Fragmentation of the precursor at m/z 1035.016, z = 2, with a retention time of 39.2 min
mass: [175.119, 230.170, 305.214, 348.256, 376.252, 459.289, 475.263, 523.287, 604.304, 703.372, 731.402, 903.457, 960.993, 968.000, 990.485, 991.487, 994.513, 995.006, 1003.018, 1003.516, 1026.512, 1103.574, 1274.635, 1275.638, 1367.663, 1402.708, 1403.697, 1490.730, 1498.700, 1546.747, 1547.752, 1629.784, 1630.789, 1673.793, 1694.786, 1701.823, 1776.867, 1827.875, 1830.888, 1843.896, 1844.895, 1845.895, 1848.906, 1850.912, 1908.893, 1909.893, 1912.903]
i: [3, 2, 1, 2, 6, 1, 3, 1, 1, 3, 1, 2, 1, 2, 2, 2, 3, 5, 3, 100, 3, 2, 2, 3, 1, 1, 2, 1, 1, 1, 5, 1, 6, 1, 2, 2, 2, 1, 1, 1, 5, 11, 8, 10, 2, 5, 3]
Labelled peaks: 175.12 -> y1 +R | 475.26 -> y4 +QAT | 604.30 -> y5 +E | 703.37 -> y6 +V | 903.46 -> y8 +AE | 990.49 -> y9 +S | 1103.57 -> y10 +L | 1274.64 -> y12 +GN | 1546.75 -> y15 +GSQ | 376.25 -> b1 +[TMTpro]-A | 523.29 -> b2 +M[Oxidation] | 1629.78 -> y16-CH4SO | 459.29 -> b2-CH4SO | 731.40 -> b5-CH4SO | 348.26 -> a1 | 1003.02 -> parent-CH4SO++ | 1026.51 -> parent-NH3++ | 305.21 -> cleaved tag | 991.49 -> y9 isotope
Candidate: [TMTpro]-AM[Oxidation]GSQGNLSAEVEQATR
ID confidence: strong
Modified residues: a TMTpro tag on the N-terminus and oxidation on M2 | Chemical formula: C77[13C]7H142N24[15N]2O32S | Explained intensity: 17% | Cleavages seen: 10 of 16 | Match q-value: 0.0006 | Protein match: V-type proton ATPase subunit G 2 (Atp6v1g2, Q9WTT4) | Protein positions: 62-78 | Precursor neutral mass: 2068.017 Da

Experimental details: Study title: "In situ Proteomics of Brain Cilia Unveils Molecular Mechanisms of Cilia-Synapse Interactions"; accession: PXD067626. The origin of the sample is Mus musculus. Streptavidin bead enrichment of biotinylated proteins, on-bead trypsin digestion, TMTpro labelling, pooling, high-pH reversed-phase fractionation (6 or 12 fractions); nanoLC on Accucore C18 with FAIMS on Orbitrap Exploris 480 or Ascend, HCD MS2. Experimental condition: extract: streptavidin-enriched biotinylated proteins; fraction: fraction 4. The sample was digested using trypsin. The technique used to fragment the peptides was HCD.